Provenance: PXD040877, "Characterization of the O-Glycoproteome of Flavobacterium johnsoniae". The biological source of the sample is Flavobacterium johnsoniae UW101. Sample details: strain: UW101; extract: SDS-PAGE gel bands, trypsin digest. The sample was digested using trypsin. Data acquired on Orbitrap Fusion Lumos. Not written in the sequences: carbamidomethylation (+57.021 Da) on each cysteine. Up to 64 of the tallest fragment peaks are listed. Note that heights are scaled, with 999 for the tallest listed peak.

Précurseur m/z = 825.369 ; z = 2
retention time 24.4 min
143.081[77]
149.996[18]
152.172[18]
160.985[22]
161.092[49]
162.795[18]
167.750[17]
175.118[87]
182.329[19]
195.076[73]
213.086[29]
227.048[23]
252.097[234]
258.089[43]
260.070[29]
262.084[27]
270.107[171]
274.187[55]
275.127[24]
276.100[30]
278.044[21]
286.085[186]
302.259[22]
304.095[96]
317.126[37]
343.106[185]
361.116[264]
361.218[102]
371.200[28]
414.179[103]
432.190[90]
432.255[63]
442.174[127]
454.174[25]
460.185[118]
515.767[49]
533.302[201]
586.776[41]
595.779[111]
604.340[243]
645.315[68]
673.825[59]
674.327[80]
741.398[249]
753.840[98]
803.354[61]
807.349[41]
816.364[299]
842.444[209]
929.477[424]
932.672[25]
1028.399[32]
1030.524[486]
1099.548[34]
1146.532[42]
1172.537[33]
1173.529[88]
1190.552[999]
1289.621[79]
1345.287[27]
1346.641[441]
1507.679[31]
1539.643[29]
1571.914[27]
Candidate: [Acetyl]-TCGVCTSTHATASVR
P(correct): 80%
Fragment annotation:
143.081[77] "n/a"
149.996[18] "n/a"
152.172[18] "n/a"
160.985[22] "n/a"
161.092[49] "n/a"
162.795[18] "n/a"
167.750[17] "n/a"
175.118[87] "y1"
182.329[19] "n/a"
195.076[73] "n/a"
213.086[29] "n/a"
227.048[23] "n/a"
252.097[234] "n/a"
258.089[43] "n/a"
260.070[29] "n/a"
262.084[27] "internal CT"
270.107[171] "n/a"
274.187[55] "y2"
275.127[24] "n/a"
276.100[30] "a2"
278.044[21] "n/a"
286.085[186] "b2-H2O"
302.259[22] "n/a"
304.095[96] "b2"
317.126[37] "internal CGV"
343.106[185] "b3-H2O"
361.116[264] "b3"
361.218[102] "y3"
371.200[28] "y7++"
414.179[103] "n/a"
432.190[90] "a4"
432.255[63] "y4"
442.174[127] "b4-H2O"
454.174[25] "n/a"
460.185[118] "b4"
515.767[49] "y10++"
533.302[201] "y5"
586.776[41] "y11-H2O++"
595.779[111] "y11++"
604.340[243] "y6"
645.315[68] "y12++"
673.825[59] "y13++"
674.327[80] "y13++ isotope"
741.398[249] "y7"
753.840[98] "y14++"
803.354[61] "n/a"
807.349[41] "n/a"
816.364[299] "parent-H2O++"
842.444[209] "y8"
929.477[424] "y9"
932.672[25] "n/a"
1028.399[32] "n/a"
1030.524[486] "y10"
1099.548[34] "n/a"
1146.532[42] "n/a"
1172.537[33] "y11-H2O"
1173.529[88] "y11-NH3"
1190.552[999] "y11"
1289.621[79] "y12"
1345.287[27] "n/a"
1346.641[441] "y13"
1507.679[31] "n/a"
1539.643[29] "n/a"
1571.914[27] "n/a"